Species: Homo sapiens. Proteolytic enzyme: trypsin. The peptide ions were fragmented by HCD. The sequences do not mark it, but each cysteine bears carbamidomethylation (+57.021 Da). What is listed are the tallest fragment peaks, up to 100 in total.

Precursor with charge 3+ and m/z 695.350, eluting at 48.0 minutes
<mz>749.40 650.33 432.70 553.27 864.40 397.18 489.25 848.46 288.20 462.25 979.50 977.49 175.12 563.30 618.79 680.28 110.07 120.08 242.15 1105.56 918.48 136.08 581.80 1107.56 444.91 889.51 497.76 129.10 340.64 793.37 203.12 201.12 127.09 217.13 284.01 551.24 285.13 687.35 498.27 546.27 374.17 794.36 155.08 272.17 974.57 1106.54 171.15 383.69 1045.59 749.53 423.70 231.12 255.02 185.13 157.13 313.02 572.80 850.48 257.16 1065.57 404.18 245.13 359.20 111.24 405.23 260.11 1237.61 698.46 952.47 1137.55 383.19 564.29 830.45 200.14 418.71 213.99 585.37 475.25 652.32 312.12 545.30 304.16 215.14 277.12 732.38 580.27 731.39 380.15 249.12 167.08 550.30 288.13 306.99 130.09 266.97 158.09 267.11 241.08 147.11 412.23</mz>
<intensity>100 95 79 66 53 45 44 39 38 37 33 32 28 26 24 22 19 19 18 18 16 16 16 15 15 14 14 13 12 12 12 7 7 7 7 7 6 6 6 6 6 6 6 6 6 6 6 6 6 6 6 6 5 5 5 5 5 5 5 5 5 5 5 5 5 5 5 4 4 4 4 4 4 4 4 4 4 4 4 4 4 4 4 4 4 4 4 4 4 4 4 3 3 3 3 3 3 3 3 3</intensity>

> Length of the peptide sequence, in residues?
Its length is 18 residues.

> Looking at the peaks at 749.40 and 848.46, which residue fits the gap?
The gap equals 99.06 and corresponds to valine (V), which has a residue mass of 99.07.

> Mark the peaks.
y1 +R = 175.12, y3 +MV = 405.23, y3++ = 203.12, y4 +G = 462.25, y5 +T = 563.30, y6 +S = 650.33, y7 +V = 749.40, y8 +V = 848.46, y9 +M = 979.50, y10 +Q = 1107.56, b2 +HF = 285.13, b4 +HE = 551.24, b5 +E = 680.28, b5++ = 340.64, b6 +L = 793.37, b6++ = 397.18, b7 +A = 864.40, b7++ = 432.70, b8 +L = 977.49, b8++ = 489.25, b9 +Q = 1105.56, b9++ = 553.27, b10++ +M = 618.79, y1-NH3 = 158.09, y2-NH3 = 257.16, y5-NH3 = 546.27, y7-H2O = 731.39, y7-NH3 = 732.38, y8-H2O = 830.45, b3-H2O = 404.18, b7-H2O++ = 423.70, LA-CO internal = 157.13, LA internal = 185.13, MV internal = 231.12, LQ internal = 242.15, QM internal = 260.11, HE internal = 267.11, imm(H) = 110.07, imm(F) = 120.08

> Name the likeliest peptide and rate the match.
HFHEELALQMVVSTGMVR
Assignment confidence: almost certain

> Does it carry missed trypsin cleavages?
Missed cleavages: none.

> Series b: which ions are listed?
b2, b4, b5, b6, b7, b8, b9 and b10.